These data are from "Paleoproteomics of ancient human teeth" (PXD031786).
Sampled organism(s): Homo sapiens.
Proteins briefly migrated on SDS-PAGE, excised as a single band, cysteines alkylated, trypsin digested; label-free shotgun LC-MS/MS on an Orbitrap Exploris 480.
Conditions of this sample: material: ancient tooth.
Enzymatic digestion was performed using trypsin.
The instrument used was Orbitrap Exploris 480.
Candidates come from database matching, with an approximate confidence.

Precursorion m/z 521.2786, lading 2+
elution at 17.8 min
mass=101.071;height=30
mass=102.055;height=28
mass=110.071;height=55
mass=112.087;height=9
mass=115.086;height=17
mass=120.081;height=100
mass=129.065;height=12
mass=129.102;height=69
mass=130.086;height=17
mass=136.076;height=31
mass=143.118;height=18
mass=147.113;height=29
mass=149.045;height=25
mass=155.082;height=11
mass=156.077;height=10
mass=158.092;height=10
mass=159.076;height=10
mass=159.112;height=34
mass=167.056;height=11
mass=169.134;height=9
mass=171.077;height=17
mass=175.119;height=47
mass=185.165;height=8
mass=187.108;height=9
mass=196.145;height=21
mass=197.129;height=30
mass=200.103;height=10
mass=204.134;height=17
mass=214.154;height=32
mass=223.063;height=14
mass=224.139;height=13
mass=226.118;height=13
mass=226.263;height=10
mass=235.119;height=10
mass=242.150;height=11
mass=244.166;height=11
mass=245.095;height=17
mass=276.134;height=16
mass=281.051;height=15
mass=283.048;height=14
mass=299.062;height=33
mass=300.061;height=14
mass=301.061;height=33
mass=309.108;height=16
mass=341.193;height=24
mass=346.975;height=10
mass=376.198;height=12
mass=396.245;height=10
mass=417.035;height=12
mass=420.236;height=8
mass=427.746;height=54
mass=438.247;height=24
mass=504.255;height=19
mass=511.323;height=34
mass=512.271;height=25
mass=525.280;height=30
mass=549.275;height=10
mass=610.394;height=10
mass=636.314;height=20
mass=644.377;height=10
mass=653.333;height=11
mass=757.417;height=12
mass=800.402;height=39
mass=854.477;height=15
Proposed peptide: QLFQSPHGK (almost certain, 99%)
Mods: none; Monoisotopic mass: 1040.5403 Da; Mass error: +2.2 ppm; Protein: Serotransferrin (TF, Q29443); Protein positions: 306-314; Taxon: Bos taurus; Precursor neutral mass: 1040.543 Da; Specificity: one end was not made by the enzyme
Annotation: immonium F at 120.081; y1-H2O at 129.102; immonium H at 110.071; y7 at 800.402; a2 at 214.154; y5 at 525.280; a1 at 101.071; y1 at 147.113; p-H2O^2 at 512.271; y4 at 438.247; y3 at 341.193; y6-NH3 at 636.314; y2 at 204.134; y1-NH3 at 130.086; b2-H2O at 224.139; y6 at 653.333; b2 at 242.150; y2-NH3 at 187.108; y4-H2O at 420.236